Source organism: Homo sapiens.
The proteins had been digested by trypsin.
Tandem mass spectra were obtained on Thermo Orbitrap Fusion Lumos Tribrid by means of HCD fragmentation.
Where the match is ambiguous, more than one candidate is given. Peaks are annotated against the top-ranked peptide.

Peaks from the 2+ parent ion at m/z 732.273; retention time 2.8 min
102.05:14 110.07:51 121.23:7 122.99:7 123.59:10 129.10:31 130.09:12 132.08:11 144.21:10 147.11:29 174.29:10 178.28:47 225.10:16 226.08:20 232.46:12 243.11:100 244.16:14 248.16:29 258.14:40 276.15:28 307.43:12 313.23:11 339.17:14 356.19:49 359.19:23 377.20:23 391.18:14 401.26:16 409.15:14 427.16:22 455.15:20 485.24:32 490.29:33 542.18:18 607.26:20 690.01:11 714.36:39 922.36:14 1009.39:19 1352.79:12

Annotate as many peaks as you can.
147.11 y1 | 276.15 y2 | 391.18 y3 | 607.26 y5 | 922.36 y8 | 1009.39 y9 | 455.15 b4 | 542.18 b5 | 129.10 y1-H2O | 130.09 y1-NH3 | 258.14 y2-H2O | 427.16 a4 | 102.05 imm. E | 110.07 imm. H

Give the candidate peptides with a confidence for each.
DDSHSAEDSEDEK - confident, 99%